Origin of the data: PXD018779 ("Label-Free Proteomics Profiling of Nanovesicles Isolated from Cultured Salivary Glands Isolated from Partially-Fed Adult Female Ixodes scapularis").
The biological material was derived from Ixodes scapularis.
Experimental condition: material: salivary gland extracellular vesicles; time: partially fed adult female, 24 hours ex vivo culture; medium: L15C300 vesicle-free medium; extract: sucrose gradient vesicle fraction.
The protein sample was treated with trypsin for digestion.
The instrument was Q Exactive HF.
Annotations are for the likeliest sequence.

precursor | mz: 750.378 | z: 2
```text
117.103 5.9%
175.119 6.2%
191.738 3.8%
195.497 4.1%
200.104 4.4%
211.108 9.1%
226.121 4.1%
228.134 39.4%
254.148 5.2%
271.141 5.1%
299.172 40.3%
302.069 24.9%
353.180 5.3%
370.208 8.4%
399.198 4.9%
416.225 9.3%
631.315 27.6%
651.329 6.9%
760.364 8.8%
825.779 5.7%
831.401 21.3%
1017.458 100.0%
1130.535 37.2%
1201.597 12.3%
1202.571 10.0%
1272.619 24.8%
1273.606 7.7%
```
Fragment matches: 175.119 is y1 +R, 416.225 is y4 +GPS, 631.315 is y7 +GSA, 760.364 is y8 +E, 831.401 is y9 +A, 1017.458 is y11 +GE, 1130.535 is y12 +I, 1272.619 is y14 +AA, 228.134 is b2 +VQ, 299.172 is b3 +A, 370.208 is b4 +A, 399.198 is y4-NH3, 211.108 is b2-NH3, 353.180 is b4-NH3, 200.104 is int QA, 271.141 is int QAA
Proposed peptides:
1) VQAAIGEAEGSAGPSR (confidence 0.99)
Chemical formula: C61H102N20O24
Theoretical neutral mass: 1498.7376 Da
Share of listed intensity explained: 80%
Precursor neutral mass: 1498.741 Da
Residues whose order the peaks leave open: V1-Q2, G6-E7, G10-A12, G13-S15